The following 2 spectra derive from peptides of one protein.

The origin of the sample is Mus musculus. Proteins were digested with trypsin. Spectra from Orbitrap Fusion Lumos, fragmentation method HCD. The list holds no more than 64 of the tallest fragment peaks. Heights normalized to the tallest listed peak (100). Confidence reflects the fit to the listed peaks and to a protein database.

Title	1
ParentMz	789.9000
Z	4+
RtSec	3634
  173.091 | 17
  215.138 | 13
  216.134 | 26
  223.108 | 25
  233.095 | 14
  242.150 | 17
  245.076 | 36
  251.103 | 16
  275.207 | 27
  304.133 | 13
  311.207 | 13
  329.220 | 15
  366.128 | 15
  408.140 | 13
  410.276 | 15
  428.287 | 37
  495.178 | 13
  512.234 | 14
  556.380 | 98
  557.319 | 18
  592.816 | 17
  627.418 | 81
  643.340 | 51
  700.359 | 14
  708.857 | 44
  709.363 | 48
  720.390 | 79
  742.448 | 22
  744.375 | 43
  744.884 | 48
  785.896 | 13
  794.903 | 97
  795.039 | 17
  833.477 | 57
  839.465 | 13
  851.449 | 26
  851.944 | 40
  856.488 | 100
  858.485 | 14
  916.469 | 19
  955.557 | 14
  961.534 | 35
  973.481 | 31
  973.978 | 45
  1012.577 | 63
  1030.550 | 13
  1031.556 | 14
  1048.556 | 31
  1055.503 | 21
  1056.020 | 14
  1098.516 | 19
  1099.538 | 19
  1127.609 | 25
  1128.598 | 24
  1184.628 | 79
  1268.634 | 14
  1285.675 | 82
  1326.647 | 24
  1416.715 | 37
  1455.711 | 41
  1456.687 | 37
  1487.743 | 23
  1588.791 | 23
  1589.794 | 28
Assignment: SKIVEYLQSYDEITAMTGDGVNDAPALKK
P(correct): 0.99
Lower-ranked matches: none in contention
Marked peaks: 173.091 int. TA | 215.138 int. IT | 216.134 b2 | 223.108 int. SY-CO | 233.095 int. MT | 242.150 int. LQ | 245.076 int. DE | 251.103 int. SY | 275.207 y2 | 304.133 int. TAM | 311.207 b3-H2O | 329.220 b3 | 366.128 int. SYD | 408.140 int. YDE | 410.276 b4-H2O | 428.287 b4 | 556.380 y5 | 592.816 y12^2+ | 627.418 y6 | 643.340 y13^2+ | 708.857 y14^2+ | 709.363 y14^2+ isotope | 720.390 b6 | 742.448 y7 | 744.375 y15^2+ | 785.896 y16-H2O^2+ | 794.903 y16^2+ | 833.477 b7 | 839.465 y8-NH3 | 851.449 y17^2+ | 851.944 y17^2+ isotope | 856.488 y8 | 955.557 y9 | 961.534 b8 | 973.481 y19^2+ | 973.978 y19^2+ isotope | 1012.577 y10 | 1030.550 b9-H2O | 1031.556 b9-H2O isotope | 1048.556 b9 | 1098.516 y21^2+ | 1127.609 y11 | 1184.628 y12 | 1268.634 y13-NH3 | 1285.675 y13 | 1326.647 b11 | 1416.715 y14 | 1455.711 b12 | 1487.743 y15 | 1588.791 y16 | 1589.794 y16 isotope

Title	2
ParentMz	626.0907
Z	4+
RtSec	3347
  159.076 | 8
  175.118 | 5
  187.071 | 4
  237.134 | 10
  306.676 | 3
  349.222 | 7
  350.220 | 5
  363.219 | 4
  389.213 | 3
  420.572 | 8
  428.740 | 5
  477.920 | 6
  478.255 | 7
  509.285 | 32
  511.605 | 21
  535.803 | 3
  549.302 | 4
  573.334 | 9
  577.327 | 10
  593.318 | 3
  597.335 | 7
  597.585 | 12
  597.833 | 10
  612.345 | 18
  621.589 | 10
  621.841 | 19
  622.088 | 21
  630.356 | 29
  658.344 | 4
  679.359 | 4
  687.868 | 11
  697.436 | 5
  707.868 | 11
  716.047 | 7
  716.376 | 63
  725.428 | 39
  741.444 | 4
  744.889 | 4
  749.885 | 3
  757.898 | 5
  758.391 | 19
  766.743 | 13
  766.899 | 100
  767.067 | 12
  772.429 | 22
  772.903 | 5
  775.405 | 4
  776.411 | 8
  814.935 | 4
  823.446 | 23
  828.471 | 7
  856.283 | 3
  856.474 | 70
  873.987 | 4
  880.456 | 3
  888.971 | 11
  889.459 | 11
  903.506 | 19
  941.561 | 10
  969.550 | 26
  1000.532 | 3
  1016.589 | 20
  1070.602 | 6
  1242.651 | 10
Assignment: DAGIRVIMITGDNKGTAIAIC[Carbamidomethyl]RR
P(correct): 0.99
Lower-ranked matches: none in contention
Marked peaks: 159.076 a2 | 175.118 y1 | 187.071 b2 | 306.676 b6^2+ | 363.219 b7^2+ | 420.572 y11^3+ | 428.740 b8^2+ | 477.920 y13^3+ | 478.255 y13^3+ isotope | 509.285 y9^2+ | 511.605 y14^3+ | 535.803 b10^2+ | 549.302 y15^3+ | 573.334 y10^2+ | 597.335 y22^4+ | 597.585 y22^4+ isotope | 597.833 y22^4+ 2nd isotope | 612.345 b6 | 621.589 precursor-H2O^4+ | 621.841 precursor-H2O^4+ isotope | 622.088 precursor-H2O^4+ 2nd isotope | 630.356 y11^2+ | 658.344 y5-NH3 | 679.359 y12-NH3^2+ | 687.868 y12^2+ | 697.436 a7 | 707.868 y13-NH3^2+ | 716.376 y13^2+ | 725.428 b7 | 757.898 y14-H2O^2+ | 758.391 y14-NH3^2+ | 766.899 y14^2+ | 772.429 y21^3+ | 776.411 b22^3+ | 814.935 y15-NH3^2+ | 823.446 y15^2+ | 828.471 a8 | 856.474 b8 | 880.456 y16-NH3^2+ | 888.971 y16^2+ | 941.561 a9 | 969.550 b9 | 1000.532 y9-NH3 | 1070.602 b10 | 1242.651 b12

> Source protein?
Sarcoplasmic/endoplasmic reticulum calcium ATPase 1 (Atp2a1, Q8R429).

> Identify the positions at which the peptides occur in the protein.
DAGIRVIMITGDNKGTAIAICRR (616-638), SKIVEYLQSYDEITAMTGDGVNDAPALKK (685-713).

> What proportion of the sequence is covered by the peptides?
5% of the sequence (52 out of 994 residues).